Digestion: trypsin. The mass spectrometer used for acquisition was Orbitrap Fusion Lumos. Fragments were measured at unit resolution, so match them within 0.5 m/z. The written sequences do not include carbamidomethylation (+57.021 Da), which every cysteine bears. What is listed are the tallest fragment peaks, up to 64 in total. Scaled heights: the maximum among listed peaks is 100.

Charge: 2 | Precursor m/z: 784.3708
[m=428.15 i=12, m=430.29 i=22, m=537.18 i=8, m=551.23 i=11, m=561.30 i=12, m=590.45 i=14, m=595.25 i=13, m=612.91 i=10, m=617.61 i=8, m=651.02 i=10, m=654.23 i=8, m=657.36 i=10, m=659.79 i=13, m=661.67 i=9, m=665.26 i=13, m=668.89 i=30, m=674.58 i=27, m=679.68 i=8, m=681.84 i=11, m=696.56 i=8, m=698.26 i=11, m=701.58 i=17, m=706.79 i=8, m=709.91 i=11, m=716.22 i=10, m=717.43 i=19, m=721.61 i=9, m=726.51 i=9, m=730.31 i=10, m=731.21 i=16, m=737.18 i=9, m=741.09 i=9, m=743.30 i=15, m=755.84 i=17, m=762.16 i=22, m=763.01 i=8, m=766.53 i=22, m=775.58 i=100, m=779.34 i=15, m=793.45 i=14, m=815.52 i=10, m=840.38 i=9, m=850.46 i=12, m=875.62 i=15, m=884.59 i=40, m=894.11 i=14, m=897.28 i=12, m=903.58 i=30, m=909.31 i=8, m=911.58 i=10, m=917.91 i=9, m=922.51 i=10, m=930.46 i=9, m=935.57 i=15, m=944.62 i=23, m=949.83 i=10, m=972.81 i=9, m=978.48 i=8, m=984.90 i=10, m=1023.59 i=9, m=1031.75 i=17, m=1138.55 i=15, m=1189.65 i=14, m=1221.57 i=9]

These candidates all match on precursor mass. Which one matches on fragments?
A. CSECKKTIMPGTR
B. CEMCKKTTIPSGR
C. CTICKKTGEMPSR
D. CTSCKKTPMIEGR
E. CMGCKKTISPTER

A fits best. Matches among the b and y ions: 11 for A, 3 for B, 2 for C, 2 for D and 0 for E.

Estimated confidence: 99%
Ion assignments: 430.29 y4, 537.18 b4, 561.30 y5, 665.26 b5, 674.58 y6, 793.45 b6, 903.58 y8, 1031.75 y9, 1138.55 b9